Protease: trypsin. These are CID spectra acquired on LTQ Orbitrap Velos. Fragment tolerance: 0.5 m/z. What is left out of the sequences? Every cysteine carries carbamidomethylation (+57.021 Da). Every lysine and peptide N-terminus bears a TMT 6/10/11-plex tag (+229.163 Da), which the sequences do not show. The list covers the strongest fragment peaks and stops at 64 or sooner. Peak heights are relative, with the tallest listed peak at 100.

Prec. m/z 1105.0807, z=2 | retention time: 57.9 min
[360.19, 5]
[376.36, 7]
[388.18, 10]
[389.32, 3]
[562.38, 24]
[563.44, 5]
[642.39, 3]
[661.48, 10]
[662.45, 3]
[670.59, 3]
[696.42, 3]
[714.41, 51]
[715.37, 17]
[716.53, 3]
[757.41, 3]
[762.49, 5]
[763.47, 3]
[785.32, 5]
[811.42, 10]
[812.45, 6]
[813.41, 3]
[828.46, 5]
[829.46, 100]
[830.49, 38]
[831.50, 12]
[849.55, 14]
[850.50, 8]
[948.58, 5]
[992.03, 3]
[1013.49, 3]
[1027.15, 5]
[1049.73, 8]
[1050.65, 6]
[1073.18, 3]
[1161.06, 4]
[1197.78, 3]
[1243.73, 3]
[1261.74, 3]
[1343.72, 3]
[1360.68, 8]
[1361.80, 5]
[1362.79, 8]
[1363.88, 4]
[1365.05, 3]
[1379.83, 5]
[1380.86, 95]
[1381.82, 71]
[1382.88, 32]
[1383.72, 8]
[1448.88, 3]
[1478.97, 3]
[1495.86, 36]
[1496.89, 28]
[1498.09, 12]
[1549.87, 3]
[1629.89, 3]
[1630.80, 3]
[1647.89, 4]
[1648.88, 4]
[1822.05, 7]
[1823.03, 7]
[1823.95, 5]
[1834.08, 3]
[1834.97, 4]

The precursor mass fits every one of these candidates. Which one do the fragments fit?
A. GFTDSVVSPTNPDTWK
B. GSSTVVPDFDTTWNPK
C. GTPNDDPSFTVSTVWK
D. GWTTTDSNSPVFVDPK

Choice C (GTPNDDPSFTVSTVWK). Count of matched b and y ions: 4 for A, 5 for B, 19 for C and 2 for D.

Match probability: 99%
Peaks accounted for: 829.46 (b6) | 1380.86 (y10) | 1381.82 (y10 iso1) | 714.41 (b5) | 830.49 (b6 iso1) | 1495.86 (y11) | 1496.89 (y11 iso1) | 562.38 (y2) | 715.37 (b5 iso1) | 849.55 (y5) | 811.42 (b6-H2O) | 661.48 (y3) | 388.18 (b2) | 1049.73 (y7) | 850.50 (y5 iso1) | 1362.79 (y10-H2O) | 1360.68 (b11) | 1822.05 (y14) | 376.36 (y1) | 1823.03 (y14 iso1) | 1050.65 (y7 iso1) | 1361.80 (b11 iso1) | 762.49 (y4) | 948.58 (y6) | 563.44 (y2 iso1) | 1647.89 (b14) | 1648.88 (b14 iso1) | 1834.97 (b15 iso1) | 1261.74 (b10) | 1629.89 (b14-H2O) | 696.42 (b5-H2O) | 1243.73 (b10-H2O) | 763.47 (y4 iso1) | 642.39 (y9++) | 662.45 (y3 iso1) | 1834.08 (b15) | 1013.49 (b8) | 389.32 (b2 iso1) | 1343.72 (b11-NH3)